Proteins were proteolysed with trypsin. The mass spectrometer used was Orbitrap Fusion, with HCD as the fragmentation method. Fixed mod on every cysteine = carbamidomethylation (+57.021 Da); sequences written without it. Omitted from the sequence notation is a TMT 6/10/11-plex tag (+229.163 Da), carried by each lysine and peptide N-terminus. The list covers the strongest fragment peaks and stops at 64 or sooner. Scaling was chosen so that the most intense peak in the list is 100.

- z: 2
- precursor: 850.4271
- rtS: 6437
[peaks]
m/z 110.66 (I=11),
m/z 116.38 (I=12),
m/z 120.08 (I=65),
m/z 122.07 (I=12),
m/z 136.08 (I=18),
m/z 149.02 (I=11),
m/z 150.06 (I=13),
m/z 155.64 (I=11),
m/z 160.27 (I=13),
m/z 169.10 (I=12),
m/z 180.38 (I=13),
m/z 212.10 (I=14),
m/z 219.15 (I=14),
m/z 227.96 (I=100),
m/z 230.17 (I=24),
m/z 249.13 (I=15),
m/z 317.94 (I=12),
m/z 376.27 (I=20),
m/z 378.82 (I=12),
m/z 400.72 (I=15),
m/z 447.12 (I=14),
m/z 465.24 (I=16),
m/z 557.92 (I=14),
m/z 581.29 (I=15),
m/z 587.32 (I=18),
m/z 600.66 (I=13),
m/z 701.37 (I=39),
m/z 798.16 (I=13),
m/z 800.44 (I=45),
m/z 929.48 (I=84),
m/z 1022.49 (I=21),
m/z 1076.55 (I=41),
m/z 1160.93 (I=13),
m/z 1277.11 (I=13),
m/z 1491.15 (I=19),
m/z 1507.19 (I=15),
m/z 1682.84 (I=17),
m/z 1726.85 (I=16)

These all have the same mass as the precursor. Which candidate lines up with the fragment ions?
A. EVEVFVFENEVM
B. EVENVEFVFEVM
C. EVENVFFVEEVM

Option B: EVENVEFVFEVM.

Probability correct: 0.99
Ions assigned: 929.48 is b6; 120.08 is F immonium; 800.44 is b5; 1076.55 is b7; 701.37 is b4; 230.17 is whole tag; 587.32 is b3; 249.13 is y2; 150.06 is y1